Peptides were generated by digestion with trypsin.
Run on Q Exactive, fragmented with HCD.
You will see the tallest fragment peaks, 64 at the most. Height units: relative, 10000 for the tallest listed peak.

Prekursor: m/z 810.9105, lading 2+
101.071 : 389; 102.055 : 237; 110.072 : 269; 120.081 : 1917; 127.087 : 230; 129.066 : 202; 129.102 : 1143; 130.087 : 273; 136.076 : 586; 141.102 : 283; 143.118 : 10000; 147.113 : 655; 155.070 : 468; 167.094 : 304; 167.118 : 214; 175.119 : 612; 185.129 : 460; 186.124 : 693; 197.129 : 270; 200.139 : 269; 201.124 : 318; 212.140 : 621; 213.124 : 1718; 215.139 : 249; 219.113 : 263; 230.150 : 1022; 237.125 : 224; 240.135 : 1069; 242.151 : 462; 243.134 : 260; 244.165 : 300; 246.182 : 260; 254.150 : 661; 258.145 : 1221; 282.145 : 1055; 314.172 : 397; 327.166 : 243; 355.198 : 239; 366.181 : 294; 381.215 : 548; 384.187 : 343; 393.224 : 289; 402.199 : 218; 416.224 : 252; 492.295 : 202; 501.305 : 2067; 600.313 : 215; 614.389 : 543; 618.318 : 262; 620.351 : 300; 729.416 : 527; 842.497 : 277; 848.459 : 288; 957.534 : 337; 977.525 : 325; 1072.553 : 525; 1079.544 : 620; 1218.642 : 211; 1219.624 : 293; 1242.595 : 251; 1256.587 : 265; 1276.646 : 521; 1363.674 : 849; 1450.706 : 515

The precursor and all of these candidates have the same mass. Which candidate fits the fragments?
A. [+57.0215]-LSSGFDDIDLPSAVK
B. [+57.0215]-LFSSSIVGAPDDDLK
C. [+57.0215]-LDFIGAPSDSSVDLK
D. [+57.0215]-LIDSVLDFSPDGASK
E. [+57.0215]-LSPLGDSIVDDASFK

The answer is A. Counting the matched b and y ions gives 14 for A, 3 for B, 2 for C, 2 for D and 6 for E.

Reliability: 0.85
Annotation:
143.118 a1
501.305 y5
120.081 immonium F
258.145 b2
129.102 y1-H2O
240.135 b2-H2O
230.150 a2
1363.674 y13
147.113 y1
614.389 y6
729.416 y7
1072.553 y10
1276.646 y12
1450.706 y14
384.187 b4-H2O
957.534 y9
1219.624 y11
842.497 y8
130.087 y1-NH3
246.182 y2
327.166 b3-H2O
355.198 internal PSAV
402.199 b4